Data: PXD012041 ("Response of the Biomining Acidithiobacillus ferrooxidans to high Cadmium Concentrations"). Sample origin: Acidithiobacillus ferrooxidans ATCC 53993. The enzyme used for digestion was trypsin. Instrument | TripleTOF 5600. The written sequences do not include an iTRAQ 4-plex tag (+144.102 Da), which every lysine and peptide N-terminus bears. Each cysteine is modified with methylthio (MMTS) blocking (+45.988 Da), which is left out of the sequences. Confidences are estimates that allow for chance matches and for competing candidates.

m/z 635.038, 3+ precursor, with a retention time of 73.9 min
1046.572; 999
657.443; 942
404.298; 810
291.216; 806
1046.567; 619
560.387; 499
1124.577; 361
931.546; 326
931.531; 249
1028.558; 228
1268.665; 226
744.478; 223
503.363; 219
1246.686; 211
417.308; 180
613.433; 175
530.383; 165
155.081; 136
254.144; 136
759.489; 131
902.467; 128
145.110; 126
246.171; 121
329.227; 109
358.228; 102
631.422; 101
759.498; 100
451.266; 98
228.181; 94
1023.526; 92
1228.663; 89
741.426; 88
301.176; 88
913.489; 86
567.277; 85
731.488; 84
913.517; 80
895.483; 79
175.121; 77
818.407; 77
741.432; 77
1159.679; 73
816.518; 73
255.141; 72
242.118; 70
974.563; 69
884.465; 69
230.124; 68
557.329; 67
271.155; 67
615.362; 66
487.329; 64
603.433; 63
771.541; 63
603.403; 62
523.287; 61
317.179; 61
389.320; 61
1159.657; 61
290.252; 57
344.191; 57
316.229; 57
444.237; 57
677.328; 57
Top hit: KLTQGDDLSPGVLK
Chance of being right: 99%
Modifications: only the fixed ones
Calculated monoisotopic mass: 1902.1151 Da
Explained intensity: 60%
Backbone bonds with an ion: 13 of 13
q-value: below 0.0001
Protein match: DNA-directed RNA polymerase subunit beta (rpoB, B5ELX2)
Location: 1057-1070
Taxon: Acidithiobacillus ferrooxidans
Precursor neutral mass: 1902.092 Da
Order not shown by the fragments: none
Peak annotations: {"145.110": "intact tag", "155.081": "internal PG", "291.216": "y1", "316.229": "b3(2+)", "329.227": "y5(2+)", "404.298": "y2", "417.308": "b1", "503.363": "y3", "530.383": "b2", "560.387": "y4", "603.433": "a3", "613.433": "b3-18", "657.443": "y5", "741.426": "b12-18(2+)", "744.478": "y6", "759.498": "b4", "816.518": "b5", "931.546": "b6", "1028.558": "b7-18", "1046.572": "b7", "1159.657": "b8", "1228.663": "b9-18", "1246.686": "b9"}